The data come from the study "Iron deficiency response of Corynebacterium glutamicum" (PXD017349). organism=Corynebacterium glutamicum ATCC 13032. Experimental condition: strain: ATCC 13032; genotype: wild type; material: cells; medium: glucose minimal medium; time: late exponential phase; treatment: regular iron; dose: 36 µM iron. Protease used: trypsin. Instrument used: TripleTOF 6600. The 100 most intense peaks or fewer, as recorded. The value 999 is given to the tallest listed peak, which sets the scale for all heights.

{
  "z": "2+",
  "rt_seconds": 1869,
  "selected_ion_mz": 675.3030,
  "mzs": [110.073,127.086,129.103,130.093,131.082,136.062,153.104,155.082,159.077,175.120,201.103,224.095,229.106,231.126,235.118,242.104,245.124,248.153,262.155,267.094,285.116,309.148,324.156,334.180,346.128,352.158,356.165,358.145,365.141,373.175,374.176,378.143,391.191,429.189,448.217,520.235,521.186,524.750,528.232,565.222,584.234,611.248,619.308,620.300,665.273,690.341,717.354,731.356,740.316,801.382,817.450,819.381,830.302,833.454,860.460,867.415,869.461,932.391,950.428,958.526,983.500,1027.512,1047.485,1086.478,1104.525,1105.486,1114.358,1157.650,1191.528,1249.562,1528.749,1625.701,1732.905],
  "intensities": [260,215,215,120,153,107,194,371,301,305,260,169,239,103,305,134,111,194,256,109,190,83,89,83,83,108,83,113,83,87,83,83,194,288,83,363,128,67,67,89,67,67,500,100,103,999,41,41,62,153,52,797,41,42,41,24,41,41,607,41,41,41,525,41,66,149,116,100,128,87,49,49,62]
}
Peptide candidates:
  TGSGPMEAVEESR 99%
Mods: none
Formula: C53H88N16O23S
Precursor mass error: -1.1 ppm
Explained intensity: 54%
From protein: DUF3117 domain-containing protein (Cgl1114, Q8NRD8)
Order not fixed by the main ion series: T1-G2
Peak identities:
| m/z | ion |
|---|---|
| 175.12 | y1 |
| 262.16 | y2 |
| 391.19 | y3 |
| 520.24 | y4 |
| 619.31 | y5 |
| 690.34 | y6 |
| 819.38 | y7 |
| 950.43 | y8 |
| 1047.49 | y9 |
| 1104.53 | y10 |
| 1191.53 | y11 |
| 159.08 | b2 |
| 245.12 | y2-NH3 |
| 801.38 | y7-H2O |
| 1086.48 | y10-H2O |
| 285.12 | b4-H2O |
| 131.08 | a2 |
| 127.09 | internal GP-CO |
| 155.08 | internal GP |
| 346.13 | internal EES |
| 358.15 | internal PME |